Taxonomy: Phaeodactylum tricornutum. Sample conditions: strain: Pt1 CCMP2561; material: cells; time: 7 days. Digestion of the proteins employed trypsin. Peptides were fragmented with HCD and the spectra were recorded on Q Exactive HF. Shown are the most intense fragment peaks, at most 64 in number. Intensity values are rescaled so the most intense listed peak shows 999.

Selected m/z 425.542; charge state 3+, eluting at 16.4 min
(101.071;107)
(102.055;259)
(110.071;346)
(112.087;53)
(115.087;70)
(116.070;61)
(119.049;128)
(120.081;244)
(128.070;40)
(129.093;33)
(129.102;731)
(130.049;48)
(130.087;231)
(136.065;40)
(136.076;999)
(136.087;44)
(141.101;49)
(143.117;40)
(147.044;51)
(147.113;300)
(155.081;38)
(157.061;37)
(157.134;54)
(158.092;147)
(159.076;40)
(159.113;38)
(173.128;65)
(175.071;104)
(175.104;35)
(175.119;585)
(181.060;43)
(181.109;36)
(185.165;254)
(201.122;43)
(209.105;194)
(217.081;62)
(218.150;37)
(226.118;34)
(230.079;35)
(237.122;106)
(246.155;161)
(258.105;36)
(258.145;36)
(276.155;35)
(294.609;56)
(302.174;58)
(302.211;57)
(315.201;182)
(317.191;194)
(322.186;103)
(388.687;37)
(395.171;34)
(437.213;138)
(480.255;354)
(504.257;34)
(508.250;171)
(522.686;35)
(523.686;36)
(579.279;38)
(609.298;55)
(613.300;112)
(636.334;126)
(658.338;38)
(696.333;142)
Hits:
#1 HAIDAASEYAAR: 0.99
Elemental formula: C54H83N17O19
Theoretical neutral mass: 1273.6051 Da
Explained intensity: 50%
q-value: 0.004
Protein's organism: Phaeodactylum tricornutum
Precursor neutral mass: 1273.604 Da
Peaks accounted for:
ion	m/z
immonium E	102.06
immonium H	110.07
immonium R-NH3	112.09
immonium Y	136.08
y1-NH3	158.09
internal AS	159.08
y1	175.12
a2	181.11
b2	209.11
internal SE	217.08
y2	246.16
internal DAA	258.11
y3	317.19
b3	322.19
b4	437.21
y4	480.26
b5	508.25
y5	609.30
y6	696.33